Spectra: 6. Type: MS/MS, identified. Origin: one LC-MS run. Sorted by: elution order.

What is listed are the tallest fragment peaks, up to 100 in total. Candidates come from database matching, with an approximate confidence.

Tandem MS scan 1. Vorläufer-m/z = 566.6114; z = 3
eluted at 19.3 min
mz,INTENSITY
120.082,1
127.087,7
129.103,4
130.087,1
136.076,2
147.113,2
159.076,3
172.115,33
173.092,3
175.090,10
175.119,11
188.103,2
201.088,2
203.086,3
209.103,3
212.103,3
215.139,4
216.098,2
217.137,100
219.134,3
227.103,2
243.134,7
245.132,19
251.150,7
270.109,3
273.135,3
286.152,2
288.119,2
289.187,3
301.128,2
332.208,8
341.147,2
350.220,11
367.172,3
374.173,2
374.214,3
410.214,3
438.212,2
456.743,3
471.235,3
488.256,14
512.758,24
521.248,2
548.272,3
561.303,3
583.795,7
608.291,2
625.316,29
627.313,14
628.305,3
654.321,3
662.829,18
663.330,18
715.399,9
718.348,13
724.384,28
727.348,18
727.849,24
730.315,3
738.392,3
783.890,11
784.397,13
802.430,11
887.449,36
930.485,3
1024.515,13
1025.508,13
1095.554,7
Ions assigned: 175.119: y(1) +R, 374.214: y(3) +AQ, 488.256: y(4) +N, 625.316: y(5) +H, 724.384: y(6) +V, 887.449: y(7) +Y, 1024.515: y(8) +H, 512.758: y(8)++, 1095.554: y(9) +A, 548.272: y(9)++, 583.795: y(10)++ +A, 627.313: y(11)++ +S, 662.829: y(12)++ +A, 727.348: y(13)++ +E, 783.890: y(14)++ +L, 245.132: b(2) +ML, 374.173: b(3) +E, 286.152: y(2)-NH3, 471.235: y(4)-NH3, 608.291: y(5)-NH3, 654.321: y(12)-NH3++, 718.348: y(13)-H2O++, 217.137: a(2), 159.076: AS internal, 173.092: EA-CO internal, 201.088: EA internal, 209.103: AH internal, 215.139: LE-CO internal, 243.134: LE internal, 270.109: EAS-H2O internal, 273.135: HY-CO internal, 288.119: EAS internal, 301.128: HY internal, 367.172: SAAH internal, 136.076: imm. Y, 663.330: y(12)++ iso1, 727.849: y(13)++ iso1, 784.397: y(14)++ iso1
Call: MLEASAAHYVHNAQR - 0.99
Intensity explained: 74% | Measured neutral mass: 1696.812 Da | Order not fixed by the main ion series: A13-Q14

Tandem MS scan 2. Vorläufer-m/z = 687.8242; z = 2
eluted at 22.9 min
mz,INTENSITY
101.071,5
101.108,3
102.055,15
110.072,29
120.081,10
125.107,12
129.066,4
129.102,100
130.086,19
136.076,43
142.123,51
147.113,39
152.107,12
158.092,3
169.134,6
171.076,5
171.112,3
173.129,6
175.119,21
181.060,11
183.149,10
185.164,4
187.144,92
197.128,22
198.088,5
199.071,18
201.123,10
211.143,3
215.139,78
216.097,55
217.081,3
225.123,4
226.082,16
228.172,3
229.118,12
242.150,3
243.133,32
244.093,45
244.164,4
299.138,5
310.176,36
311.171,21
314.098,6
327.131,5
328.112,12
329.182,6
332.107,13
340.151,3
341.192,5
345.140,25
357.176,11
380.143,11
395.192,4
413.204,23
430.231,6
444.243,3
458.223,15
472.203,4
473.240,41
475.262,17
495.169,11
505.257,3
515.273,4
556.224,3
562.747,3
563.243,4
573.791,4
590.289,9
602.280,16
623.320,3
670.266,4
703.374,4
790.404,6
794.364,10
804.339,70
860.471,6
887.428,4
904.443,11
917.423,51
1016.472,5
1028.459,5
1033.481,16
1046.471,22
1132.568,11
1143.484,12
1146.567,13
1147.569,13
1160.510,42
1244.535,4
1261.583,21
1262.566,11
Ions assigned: 147.113: y(1) +K, 310.176: y(2) +Y, 473.240: y(3) +Y, 602.280: y(4) +E, 804.339: y(6) +DS, 917.423: y(7) +I, 1046.471: y(8) +E, 1160.510: y(9) +N, 215.139: b(2) +IT, 329.182: b(3) +N, 458.223: b(4) +E, 129.102: y(1)-H2O, 130.086: y(1)-NH3, 1028.459: y(8)-H2O, 1143.484: y(9)-NH3, 1244.535: y(10)-NH3, 197.128: b(2)-H2O, 311.171: b(3)-H2O, 187.144: a(2), 430.231: a(4), 198.088: TN-H2O internal, 199.071: SE-H2O internal, 201.123: ID-CO internal, 216.097: TN internal, 217.081: SE internal, 225.123: EI-H2O internal, 226.082: NE-H2O internal, 229.118: ID internal, 243.133: EI internal, 244.093: NE internal, 299.138: YY-CO internal, 314.098: DSE-H2O internal, 327.131: YY internal, 332.107: DSE internal, 345.140: TNE internal, 357.176: NEI internal, 380.143: SEY internal, 472.203: NEID internal, 495.169: DSEY internal, 101.108: imm. K, 102.055: imm. E, 136.076: imm. Y
Call: ITNEIDSEYYK - 0.99
Intensity explained: 70% | Measured neutral mass: 1373.634 Da | Order not fixed by the main ion series: I1-T2, D6-S7

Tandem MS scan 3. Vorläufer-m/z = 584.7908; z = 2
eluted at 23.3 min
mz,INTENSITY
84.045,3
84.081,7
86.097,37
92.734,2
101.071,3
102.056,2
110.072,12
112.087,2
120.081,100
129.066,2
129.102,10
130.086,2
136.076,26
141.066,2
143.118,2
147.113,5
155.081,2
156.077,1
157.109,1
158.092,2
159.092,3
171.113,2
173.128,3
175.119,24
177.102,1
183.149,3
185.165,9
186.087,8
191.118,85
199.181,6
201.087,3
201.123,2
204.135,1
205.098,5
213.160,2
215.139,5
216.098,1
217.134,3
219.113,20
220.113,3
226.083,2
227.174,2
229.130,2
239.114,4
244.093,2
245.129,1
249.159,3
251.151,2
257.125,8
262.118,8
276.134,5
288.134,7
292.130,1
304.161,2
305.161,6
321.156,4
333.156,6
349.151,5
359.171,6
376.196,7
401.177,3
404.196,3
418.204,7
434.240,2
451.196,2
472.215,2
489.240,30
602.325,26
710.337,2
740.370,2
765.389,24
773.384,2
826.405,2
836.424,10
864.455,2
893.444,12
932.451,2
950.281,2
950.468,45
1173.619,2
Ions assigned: 175.119: y(1) +R, 304.161: y(2) +E, 418.204: y(3) +N, 489.240: y(4) +A, 602.325: y(5) +I, 765.389: y(6) +Y, 836.424: y(7) +A, 893.444: y(8) +G, 950.468: y(9) +G, 219.113: b(2) +AF, 276.134: b(3) +G, 333.156: b(4) +G, 404.196: b(5) +A, 157.109: y(1)-H2O, 158.092: y(1)-NH3, 401.177: y(3)-NH3, 472.215: y(4)-NH3, 932.451: y(9)-H2O, 191.118: a(2), 305.161: a(4), 376.196: a(5), 101.071: GA-CO internal, 129.066: GA internal, 177.102: FG-CO internal, 186.087: AN internal, 205.098: FG internal, 216.098: NE-CO internal, 226.083: NE-H2O internal, 244.093: NE internal, 262.118: FGG internal, 292.130: GAY internal, 349.151: GGAY internal, 84.045: imm. E-H2O, 86.097: imm. L/I, 102.056: imm. E, 112.087: imm. R-NH3, 120.081: imm. F, 136.076: imm. Y
Call: AFGGAYIANER - 0.99
Intensity explained: 79% | Measured neutral mass: 1167.567 Da | Order not fixed by the main ion series: A1-F2

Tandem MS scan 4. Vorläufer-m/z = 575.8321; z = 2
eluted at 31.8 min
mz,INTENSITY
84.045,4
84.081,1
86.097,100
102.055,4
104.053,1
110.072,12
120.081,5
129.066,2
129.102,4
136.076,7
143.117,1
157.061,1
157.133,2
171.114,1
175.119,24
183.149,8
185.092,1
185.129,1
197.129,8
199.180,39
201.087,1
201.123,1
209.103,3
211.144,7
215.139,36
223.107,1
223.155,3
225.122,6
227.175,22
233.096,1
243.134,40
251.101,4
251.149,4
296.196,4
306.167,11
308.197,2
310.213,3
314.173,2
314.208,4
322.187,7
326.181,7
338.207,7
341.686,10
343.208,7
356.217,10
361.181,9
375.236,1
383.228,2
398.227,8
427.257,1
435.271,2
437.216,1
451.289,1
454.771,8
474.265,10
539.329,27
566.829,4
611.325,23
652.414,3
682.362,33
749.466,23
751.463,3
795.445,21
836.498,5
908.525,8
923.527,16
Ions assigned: 175.119: y(1) +R, 361.181: y(3) +AD, 474.265: y(4) +L, 611.325: y(5) +H, 306.167: y(5)++, 682.362: y(6) +A, 341.686: y(6)++, 795.445: y(7) +L, 398.227: y(7)++, 908.525: y(8) +I, 454.771: y(8)++, 243.134: b(2) +EL, 356.217: b(3) +I, 225.122: b(2)-H2O, 338.207: b(3)-H2O, 451.289: b(4)-H2O, 102.055: a(1), 215.139: a(2), 566.829: p-H2O++, 157.133: LA-CO internal, 185.129: LA internal, 199.180: LI-CO internal, 209.103: AH internal, 223.155: HL-CO internal, 227.175: LI internal, 251.149: HL internal, 322.187: LAH internal, 435.271: ILAH internal, 437.216: HLAD internal, 84.045: imm. E-H2O, 86.097: imm. L/I, 110.072: imm. H
Call: ELILAHLADR - 0.99
Intensity explained: 74% | Measured neutral mass: 1149.650 Da | Order not fixed by the main ion series: E1-L2, A8-D9

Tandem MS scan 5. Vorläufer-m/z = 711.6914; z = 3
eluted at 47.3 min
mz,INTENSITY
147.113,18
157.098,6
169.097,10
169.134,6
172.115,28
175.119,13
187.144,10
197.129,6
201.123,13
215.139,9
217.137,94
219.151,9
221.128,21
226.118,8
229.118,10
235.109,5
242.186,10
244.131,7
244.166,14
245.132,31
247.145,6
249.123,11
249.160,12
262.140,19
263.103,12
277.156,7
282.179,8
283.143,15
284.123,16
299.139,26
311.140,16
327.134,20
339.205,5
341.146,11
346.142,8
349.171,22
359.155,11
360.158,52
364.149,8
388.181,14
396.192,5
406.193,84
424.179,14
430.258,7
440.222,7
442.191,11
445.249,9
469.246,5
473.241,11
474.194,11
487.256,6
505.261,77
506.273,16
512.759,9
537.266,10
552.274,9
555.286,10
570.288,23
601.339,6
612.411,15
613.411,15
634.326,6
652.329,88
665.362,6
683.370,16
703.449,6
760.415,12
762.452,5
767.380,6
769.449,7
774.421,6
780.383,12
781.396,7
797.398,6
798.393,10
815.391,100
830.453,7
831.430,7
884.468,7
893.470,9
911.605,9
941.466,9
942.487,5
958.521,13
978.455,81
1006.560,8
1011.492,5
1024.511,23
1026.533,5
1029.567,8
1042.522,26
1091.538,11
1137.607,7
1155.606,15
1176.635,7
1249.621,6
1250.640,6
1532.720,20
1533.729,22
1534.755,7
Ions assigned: 147.113: y(1) +K, 262.140: y(2) +D, 349.171: y(3) +S, 406.193: y(4) +G, 505.261: y(5) +V, 652.329: y(6) +F, 815.391: y(7) +Y, 978.455: y(8) +Y, 1091.538: y(9) +L, 1532.720: y(14), 245.132: b(2) +ML, 360.158: b(3) +D, 473.241: b(4) +L, 601.339: b(5) +K, 941.466: b(9), 1042.522: b(10) +T, 1155.606: b(11) +L, 244.131: y(2)-H2O, 388.181: y(4)-H2O, 487.256: y(5)-H2O, 537.266: y(9)-H2O++, 1024.511: b(10)-H2O, 512.759: b(10)-H2O++, 217.137: a(2), 445.249: a(4), 157.098: VG internal, 169.097: PA internal, 187.144: TL-CO internal, 197.129: TL-H2O internal, 201.123: LD-CO internal, 215.139: TL internal, 219.151: FV-CO internal, 229.118: LD internal, 242.186: LK internal, 247.145: FV internal, 249.160: LY-CO internal, 277.156: LY internal, 283.143: YF-CO internal, 284.123: PAD internal, 299.139: YY-CO internal, 311.140: YF internal, 327.134: YY internal, 341.146: PADG internal, 359.155: VGSD internal, 442.191: PADGT internal, 1533.729: y(14) iso1
Call: MLDLKPADGTLYYFVGSDK - 0.99
Intensity explained: 68% | Measured neutral mass: 2132.052 Da | Order not fixed by the main ion series: M1-L2, P6-G9

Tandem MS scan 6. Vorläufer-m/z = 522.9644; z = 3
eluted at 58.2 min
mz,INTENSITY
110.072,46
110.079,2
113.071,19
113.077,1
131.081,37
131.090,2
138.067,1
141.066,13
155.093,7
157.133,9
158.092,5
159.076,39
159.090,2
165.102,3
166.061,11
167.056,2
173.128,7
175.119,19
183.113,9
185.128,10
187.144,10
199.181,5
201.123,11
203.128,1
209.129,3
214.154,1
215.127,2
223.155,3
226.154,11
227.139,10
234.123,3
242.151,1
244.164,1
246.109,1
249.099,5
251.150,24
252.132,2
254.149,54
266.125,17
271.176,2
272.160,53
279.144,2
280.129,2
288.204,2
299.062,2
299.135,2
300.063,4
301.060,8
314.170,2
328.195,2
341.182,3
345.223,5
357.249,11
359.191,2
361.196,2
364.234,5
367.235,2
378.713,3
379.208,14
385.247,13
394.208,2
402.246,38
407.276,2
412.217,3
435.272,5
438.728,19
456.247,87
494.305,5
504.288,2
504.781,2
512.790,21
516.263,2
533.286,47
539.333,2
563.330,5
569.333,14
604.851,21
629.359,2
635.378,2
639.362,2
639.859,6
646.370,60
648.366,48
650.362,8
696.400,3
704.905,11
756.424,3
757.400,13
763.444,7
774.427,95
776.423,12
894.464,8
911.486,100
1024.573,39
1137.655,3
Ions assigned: 175.119: y(1) +R, 288.204: y(2) +L, 345.223: y(3) +G, 402.246: y(4) +G, 533.286: y(5) +M, 646.370: y(6) +L, 774.427: y(7) +Q, 911.486: y(8) +H, 456.247: y(8)++, 1024.573: y(9) +I, 512.790: y(9)++, 1137.655: y(10) +I, 569.333: y(10)++, 604.851: y(11)++ +A, 648.366: y(12)++ +S, 704.905: y(13)++ +L, 159.076: b(2) +GT, 272.160: b(3) +L, 359.191: b(4) +S, 158.092: y(1)-NH3, 271.176: y(2)-NH3, 328.195: y(3)-NH3, 516.263: y(5)-NH3, 757.400: y(7)-NH3, 379.208: y(7)-NH3++, 894.464: y(8)-NH3, 639.362: y(12)-H2O++, 639.859: y(12)-NH3++, 696.400: y(13)-NH3++, 141.066: b(2)-H2O, 254.149: b(3)-H2O, 341.182: b(4)-H2O, 412.217: b(5)-H2O, 131.081: a(2), 244.164: a(3), 157.133: AI-CO internal, 173.128: LS-CO internal, 183.113: LS-H2O internal, 185.128: AI internal, 201.123: LS internal, 214.154: QL-CO internal, 223.155: IH-CO internal, 242.151: QL internal, 251.150: IH internal, 266.125: HQ internal, 364.234: IIH internal, 385.247: LSAI internal, 435.272: AIIH internal, 110.072: imm. H
Call: GTLSAIIHQLMGGLR - 0.99
Intensity explained: 83% | Measured neutral mass: 1565.871 Da | Order not fixed by the main ion series: G1-T2

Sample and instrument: Digest: trypsin. The peptides were measured on Q Exactive.